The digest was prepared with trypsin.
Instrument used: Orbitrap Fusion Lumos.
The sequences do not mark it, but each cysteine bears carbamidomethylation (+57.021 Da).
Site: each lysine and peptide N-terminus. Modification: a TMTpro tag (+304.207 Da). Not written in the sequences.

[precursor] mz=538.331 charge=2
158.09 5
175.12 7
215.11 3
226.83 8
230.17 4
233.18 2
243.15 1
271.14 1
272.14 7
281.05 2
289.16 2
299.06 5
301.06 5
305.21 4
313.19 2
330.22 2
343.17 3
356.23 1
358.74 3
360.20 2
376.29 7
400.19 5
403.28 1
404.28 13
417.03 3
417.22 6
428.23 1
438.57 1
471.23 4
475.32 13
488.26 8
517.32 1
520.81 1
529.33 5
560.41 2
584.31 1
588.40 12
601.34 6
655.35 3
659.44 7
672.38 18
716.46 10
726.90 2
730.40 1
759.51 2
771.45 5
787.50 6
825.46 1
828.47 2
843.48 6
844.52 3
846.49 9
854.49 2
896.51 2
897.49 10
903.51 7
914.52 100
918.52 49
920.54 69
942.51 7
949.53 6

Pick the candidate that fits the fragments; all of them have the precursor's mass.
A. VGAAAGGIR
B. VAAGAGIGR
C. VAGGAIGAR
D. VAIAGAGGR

Answer: D

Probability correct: 99%
Peak labels: y1 at 175.12, y3 at 289.16, y4 at 360.20, y5 at 417.22, y6 at 488.26, y7 at 601.34, y8 at 672.38, b1 at 404.28, b2 at 475.32, b3 at 588.40, b4 at 659.44, b5 at 716.46, b6 at 787.50, b7 at 844.52, y1-NH3 at 158.09, y2-NH3 at 215.11, y3-NH3 at 272.14, y4-NH3 at 343.17, y5-NH3 at 400.19, y6-NH3 at 471.23, y7-NH3 at 584.31, y8-NH3 at 655.35, a1 at 376.29, a3 at 560.41, a6 at 759.51, prec-H2O²⁺ at 529.33, int(AIAG) at 313.19, tag ion at 305.21